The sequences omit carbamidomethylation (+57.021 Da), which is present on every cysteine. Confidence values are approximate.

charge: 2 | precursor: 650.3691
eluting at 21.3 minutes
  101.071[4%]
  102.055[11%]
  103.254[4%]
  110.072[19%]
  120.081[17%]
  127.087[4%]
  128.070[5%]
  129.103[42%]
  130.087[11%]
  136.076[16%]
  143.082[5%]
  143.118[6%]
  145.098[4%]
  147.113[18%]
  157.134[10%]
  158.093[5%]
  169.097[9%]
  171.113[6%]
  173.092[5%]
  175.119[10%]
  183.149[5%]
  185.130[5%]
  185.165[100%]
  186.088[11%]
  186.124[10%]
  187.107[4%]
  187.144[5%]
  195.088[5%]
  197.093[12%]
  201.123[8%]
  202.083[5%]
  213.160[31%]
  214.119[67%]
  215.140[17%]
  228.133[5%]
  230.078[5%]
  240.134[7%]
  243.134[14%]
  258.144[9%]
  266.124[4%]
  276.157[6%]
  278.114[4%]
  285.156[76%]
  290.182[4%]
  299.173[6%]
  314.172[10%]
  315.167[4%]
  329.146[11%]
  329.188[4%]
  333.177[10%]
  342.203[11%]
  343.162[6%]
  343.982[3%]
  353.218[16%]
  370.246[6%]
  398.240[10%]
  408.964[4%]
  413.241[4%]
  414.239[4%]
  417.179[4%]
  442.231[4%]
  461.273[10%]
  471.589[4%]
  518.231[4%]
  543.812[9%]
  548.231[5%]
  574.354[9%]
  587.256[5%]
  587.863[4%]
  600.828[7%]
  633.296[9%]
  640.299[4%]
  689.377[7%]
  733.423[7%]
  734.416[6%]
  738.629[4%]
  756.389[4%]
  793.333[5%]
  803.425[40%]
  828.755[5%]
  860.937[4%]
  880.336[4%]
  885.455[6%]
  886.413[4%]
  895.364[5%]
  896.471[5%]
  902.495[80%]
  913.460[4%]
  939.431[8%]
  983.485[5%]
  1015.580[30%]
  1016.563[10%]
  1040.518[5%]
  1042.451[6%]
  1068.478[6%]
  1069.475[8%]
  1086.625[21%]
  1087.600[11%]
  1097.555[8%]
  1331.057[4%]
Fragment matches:
102.055	imm. E
129.103	y1-H2O
130.087	y1-NH3
147.113	y1
186.124	a2
197.093	b2-NH3
214.119	b2
258.144	y2-H2O
276.157	y2
285.156	b3
299.173	internal NAI
315.167	y3-H2O
329.146	internal VND
333.177	y3
343.162	internal NDL
370.246	a4
398.240	b4
442.231	internal IVND
461.273	y4
543.812	y10++
574.354	y5
600.828	y11++
689.377	y6
803.425	y7
902.495	y8
1015.580	y9
1086.625	y10
Suggested sequence: VNAIVNDLKGEK (99%)
PTMs: none | Monoisotopic mass: 1298.7194 Da | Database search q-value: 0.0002

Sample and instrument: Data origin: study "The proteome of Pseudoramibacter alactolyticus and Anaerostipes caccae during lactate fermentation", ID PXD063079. Species in the dataset: Anaerostipes caccae and Pseudoramibacter alactolyticus. Proteolysis was carried out with trypsin. Fragmentation: HCD; instrument: Q Exactive.